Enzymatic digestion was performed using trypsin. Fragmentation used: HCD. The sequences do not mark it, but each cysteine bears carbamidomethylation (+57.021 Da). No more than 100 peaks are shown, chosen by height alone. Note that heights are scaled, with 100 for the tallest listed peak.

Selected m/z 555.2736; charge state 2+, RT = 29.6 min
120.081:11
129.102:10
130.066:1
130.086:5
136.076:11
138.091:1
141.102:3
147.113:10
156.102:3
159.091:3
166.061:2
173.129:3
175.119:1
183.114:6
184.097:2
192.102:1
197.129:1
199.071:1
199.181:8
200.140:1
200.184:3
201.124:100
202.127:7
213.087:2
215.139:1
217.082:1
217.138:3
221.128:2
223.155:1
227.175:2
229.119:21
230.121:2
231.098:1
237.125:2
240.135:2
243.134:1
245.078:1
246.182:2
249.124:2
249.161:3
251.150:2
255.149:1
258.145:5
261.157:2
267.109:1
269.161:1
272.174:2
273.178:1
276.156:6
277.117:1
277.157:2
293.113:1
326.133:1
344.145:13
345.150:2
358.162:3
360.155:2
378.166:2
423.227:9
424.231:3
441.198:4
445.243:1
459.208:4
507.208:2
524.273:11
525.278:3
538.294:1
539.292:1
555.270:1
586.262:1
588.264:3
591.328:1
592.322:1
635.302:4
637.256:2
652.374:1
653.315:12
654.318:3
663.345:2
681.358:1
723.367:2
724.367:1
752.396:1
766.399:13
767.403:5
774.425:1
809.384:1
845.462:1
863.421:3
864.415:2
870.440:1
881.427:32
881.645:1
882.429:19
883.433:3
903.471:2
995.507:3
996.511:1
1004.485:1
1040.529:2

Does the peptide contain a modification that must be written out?
No modifications to list.

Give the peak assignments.
  147.113 y1
  276.156 y2
  423.227 y3
  524.273 y4
  653.315 y5
  766.399 y6
  881.427 y7
  229.119 b2
  344.145 b3
  129.102 y1-H2O
  130.086 y1-NH3
  258.145 y2-H2O
  635.302 y5-H2O
  863.421 y7-H2O
  326.133 b3-H2O
  201.124 a2
  555.270 p++
  213.087 internal ET-H2O
  215.139 internal IE-CO
  221.128 internal TF-CO
  231.098 internal ET
  243.134 internal IE
  249.124 internal TF
  277.117 internal FE
  358.162 internal DIE
  360.155 internal ETF-H2O
  378.166 internal ETF
  459.208 internal DIET
  507.208 internal ETFE
  120.081 imm. F
  202.127 a2 M+1
  230.121 b2 M+1
  277.157 y2 M+1
  345.150 b3 M+1
  424.231 y3 M+1
  525.278 y4 M+1
  654.318 y5 M+1
  767.403 y6 M+1
  882.429 y7 M+1
  883.433 y7 M+2

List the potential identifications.
DLDIETFEK [0.99]